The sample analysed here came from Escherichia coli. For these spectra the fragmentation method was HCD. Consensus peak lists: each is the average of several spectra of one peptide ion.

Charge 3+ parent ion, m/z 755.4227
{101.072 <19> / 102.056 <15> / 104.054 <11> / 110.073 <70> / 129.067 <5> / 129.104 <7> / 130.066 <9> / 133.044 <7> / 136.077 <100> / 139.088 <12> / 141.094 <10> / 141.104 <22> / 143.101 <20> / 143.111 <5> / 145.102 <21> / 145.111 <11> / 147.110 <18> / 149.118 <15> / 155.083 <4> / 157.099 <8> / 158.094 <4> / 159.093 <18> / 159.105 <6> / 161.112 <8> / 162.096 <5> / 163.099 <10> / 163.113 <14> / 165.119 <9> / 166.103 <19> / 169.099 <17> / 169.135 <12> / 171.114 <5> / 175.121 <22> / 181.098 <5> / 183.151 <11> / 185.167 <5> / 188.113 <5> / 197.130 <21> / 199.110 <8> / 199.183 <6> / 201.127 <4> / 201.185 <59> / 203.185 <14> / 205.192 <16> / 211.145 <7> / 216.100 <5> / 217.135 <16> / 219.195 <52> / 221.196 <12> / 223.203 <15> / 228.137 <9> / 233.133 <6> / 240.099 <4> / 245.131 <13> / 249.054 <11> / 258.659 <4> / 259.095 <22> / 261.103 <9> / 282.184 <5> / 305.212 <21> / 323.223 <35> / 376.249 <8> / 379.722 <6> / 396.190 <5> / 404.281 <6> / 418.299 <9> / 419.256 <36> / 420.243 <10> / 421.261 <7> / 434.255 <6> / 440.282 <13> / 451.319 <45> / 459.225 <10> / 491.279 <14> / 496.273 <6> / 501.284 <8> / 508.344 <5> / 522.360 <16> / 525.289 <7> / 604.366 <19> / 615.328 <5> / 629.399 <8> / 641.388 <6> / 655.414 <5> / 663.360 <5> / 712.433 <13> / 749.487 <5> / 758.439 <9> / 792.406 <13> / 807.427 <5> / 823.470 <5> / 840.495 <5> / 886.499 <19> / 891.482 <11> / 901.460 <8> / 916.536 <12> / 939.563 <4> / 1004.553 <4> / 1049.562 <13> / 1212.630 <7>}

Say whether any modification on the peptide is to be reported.
Yes (an iTRAQ 8-plex tag on the N-terminus and an iTRAQ 8-plex tag on K14).

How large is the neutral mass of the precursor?
That works out to 2263.246 Da: (m/z − 1.00728) × 3.

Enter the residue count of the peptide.
14 amino acid residues.

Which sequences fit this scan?
[iTRAQ8plex]-NPLEQYYLVQGGFK[iTRAQ8plex], high, 99%

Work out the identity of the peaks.
Q immonium: 101.072
E immonium: 102.056
Y immonium: 136.077
whole tag: 305.212
b1+: 419.256
y1+: 451.319
b3+: 629.399
y3+: 655.414
y4+: 712.433
b4+: 758.439
y5-NH3+: 823.470
y5+: 840.495
b5+: 886.499
y6+: 939.563
b6+: 1049.562
b7+: 1212.630